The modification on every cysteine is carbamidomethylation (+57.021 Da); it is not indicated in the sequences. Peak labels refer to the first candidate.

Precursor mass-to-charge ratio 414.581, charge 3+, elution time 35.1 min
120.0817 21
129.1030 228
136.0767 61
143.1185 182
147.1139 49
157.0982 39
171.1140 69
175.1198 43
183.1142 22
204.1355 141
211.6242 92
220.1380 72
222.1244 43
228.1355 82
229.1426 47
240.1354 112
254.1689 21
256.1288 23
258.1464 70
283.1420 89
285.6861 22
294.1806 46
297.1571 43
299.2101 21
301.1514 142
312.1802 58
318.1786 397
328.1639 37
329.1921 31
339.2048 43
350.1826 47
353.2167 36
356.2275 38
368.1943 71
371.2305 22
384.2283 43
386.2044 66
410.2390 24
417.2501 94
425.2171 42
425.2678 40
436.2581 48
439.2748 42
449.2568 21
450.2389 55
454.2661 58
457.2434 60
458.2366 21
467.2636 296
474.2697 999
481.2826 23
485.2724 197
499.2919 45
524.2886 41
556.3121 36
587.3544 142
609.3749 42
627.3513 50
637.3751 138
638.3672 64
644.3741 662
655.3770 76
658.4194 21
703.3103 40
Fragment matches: 147.1139 -> y1 +K | 204.1355 -> y2 +G | 318.1786 -> y3 +N | 417.2501 -> y4 +V | 474.2697 -> y5 +G | 587.3544 -> y6 +L | 294.1806 -> y6^2 | 644.3741 -> y7 +G | 258.1464 -> b2 +[+42.0106]-SK | 386.2044 -> b3 +Q | 485.2724 -> b4 +V | 655.3770 -> b6 +LG | 129.1030 -> y1-H2O | 301.1514 -> y3-NH3 | 457.2434 -> y5-NH3 | 627.3513 -> y7-NH3 | 240.1354 -> b2-H2O | 368.1943 -> b3-H2O | 467.2636 -> b4-H2O | 637.3751 -> b6-H2O | 454.2661 -> b9-NH3^2 | 143.1185 -> int. LG-CO | 157.0982 -> int. GV | 171.1140 -> int. LG | 228.1355 -> int. QV | 328.1639 -> int. GVNG | 384.2283 -> int. LGVN
Rank 1: [+42.0106]-SKQVLGLGVNGK
Chance of being right: 99%
Theoretical neutral mass: 1240.7139 Da | Explained intensity: 75% | Bond coverage: 10 of 11 | Source protein: MAP kinase-activated protein kinase 3 (MAPKAPK3, Q16644) | Protein positions: 46-57 | Taxon: Homo sapiens | Residues whose order the peaks leave open: S1-K2

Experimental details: This one is from Homo sapiens. Fragmentation was carried out by HCD.